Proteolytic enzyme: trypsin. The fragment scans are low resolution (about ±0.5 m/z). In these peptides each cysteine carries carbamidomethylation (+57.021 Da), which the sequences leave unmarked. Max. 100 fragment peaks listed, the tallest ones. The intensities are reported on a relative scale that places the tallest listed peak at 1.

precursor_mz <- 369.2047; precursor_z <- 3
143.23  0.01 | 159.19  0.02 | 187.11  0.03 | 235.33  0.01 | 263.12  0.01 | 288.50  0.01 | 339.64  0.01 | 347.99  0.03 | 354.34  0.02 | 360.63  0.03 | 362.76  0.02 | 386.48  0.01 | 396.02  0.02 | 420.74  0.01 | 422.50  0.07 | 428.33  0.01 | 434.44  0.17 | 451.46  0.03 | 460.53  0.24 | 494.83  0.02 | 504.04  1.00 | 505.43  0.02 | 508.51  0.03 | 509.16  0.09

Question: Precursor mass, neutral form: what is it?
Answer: 1104.592 Da = 3 × (m/z − 1.00728).

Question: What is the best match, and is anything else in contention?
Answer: VSELYKNPR
Chance of being right: 0.99

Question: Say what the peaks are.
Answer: y6 2+ = 396.02, y7 2+ = 460.53, y8 2+ = 504.04, b2 = 187.11, b6 2+ = 360.63, y7-H2O 2+ = 451.46, a2 = 159.19

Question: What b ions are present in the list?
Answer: b2 and b6.

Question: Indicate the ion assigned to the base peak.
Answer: m/z 504.04 is assigned as y8 2+, that is, the last 8 residues (SELYKNPR), charge 2+.

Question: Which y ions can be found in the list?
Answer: y6, y7 and y8.